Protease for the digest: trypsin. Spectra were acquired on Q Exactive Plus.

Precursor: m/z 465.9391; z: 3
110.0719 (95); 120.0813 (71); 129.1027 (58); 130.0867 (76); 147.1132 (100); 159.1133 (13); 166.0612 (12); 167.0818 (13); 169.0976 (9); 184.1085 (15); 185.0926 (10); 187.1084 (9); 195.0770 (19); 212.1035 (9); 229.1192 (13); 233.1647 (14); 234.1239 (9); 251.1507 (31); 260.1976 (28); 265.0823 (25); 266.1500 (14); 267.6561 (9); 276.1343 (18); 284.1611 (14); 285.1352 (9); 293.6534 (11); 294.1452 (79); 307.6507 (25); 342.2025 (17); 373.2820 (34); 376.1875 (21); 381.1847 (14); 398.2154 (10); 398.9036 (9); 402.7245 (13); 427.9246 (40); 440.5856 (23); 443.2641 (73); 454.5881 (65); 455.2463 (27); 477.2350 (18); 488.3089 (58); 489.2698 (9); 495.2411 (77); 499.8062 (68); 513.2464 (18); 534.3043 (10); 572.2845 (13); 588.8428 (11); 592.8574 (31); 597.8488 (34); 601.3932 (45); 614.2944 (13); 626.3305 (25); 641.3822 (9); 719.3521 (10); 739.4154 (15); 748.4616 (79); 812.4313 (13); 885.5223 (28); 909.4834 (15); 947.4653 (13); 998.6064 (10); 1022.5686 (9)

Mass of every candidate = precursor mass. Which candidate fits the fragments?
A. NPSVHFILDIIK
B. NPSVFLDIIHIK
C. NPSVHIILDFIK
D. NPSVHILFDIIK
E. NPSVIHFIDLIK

E; NPSVIHFIDLIK.

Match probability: 99%
What each peak is:
- 147.1132: y1
- 260.1976: y2
- 373.2820: y3
- 488.3089: y4
- 601.3932: y5
- 748.4616: y6
- 885.5223: y7
- 443.2641: y7 2+
- 998.6064: y8
- 499.8062: y8 2+
- 592.8574: y10 2+
- 641.3822: y11 2+
- 427.9246: y11 3+
- 212.1035: b2
- 398.2154: b7 2+
- 129.1027: y1-H2O
- 130.0867: y1-NH3
- 195.0770: b2-NH3
- 184.1085: a2
- 159.1133: int(SV-CO)
- 167.0818: int(PS-H2O)
- 169.0976: int(SV-H2O)
- 185.0926: int(PS)
- 187.1084: int(SV)
- 229.1192: int(ID)
- 251.1507: int(IH)
- 266.1500: int(PSV-H2O)
- 284.1611: int(PSV)
- 285.1352: int(HF)
- 342.2025: int(IDL)
- 376.1875: int(FID)
- 489.2698: int(FIDL)
- 513.2464: int(HFID)
- 534.3043: int(PSVIH)
- 110.0719: Imm-H
- 120.0813: Imm-F